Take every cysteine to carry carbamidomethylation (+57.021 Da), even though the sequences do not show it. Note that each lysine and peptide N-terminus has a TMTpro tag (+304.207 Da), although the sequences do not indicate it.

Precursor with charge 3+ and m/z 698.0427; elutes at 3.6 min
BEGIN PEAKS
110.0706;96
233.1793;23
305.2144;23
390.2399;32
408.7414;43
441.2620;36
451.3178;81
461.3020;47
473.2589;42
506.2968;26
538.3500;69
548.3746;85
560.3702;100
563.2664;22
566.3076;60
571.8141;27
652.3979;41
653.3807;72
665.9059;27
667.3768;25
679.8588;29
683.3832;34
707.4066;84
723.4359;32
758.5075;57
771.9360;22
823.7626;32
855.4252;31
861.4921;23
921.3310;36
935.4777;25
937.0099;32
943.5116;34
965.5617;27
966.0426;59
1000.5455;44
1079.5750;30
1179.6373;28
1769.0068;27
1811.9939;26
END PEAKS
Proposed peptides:
- GVVM[+15.9949]HTFGGYANSK	confident, 99%
Mods: oxidation on M4
Elemental formula: C81[13C]14H148N20[15N]4O26S
Monoisotopic mass: 2091.1068 Da
Mass error: -0.3 ppm
Bond coverage: 9 of 13
Stretches of unproven order: G1-V2, H5-T6, F7-G8, G9-Y10
Fragment matches:
BEGIN PEAKS
110.0706;96 Imm-H
233.1793;23 ?
305.2144;23 tag ion
390.2399;32 ?
408.7414;43 ?
441.2620;36 ?
451.3178;81 y1
461.3020;47 b2
473.2589;42 b6++
506.2968;26 ?
538.3500;69 y2
548.3746;85 ?
560.3702;100 b3
563.2664;22 ?
566.3076;60 ?
571.8141;27 ?
652.3979;41 y3
653.3807;72 ?
665.9059;27 ?
667.3768;25 ?
679.8588;29 ?
683.3832;34 ?
707.4066;84 b4
723.4359;32 y4
758.5075;57 ?
771.9360;22 ?
823.7626;32 ?
855.4252;31 ?
861.4921;23 ?
921.3310;36 ?
935.4777;25 ?
937.0099;32 ?
943.5116;34 y6
965.5617;27 ?
966.0426;59 ?
1000.5455;44 ?
1079.5750;30 ?
1179.6373;28 ?
1769.0068;27 ?
1811.9939;26 ?
END PEAKS

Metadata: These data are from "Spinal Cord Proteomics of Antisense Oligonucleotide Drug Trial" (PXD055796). organism=Homo sapiens. Conditions of this sample: run type: fraction series; material: spinal cord tissue; extract: high-pH reversed-phase peptide fraction; fraction: 24. Enzymatic digestion was performed using trypsin. Fragmentation was carried out by HCD, with Orbitrap Astral as the instrument.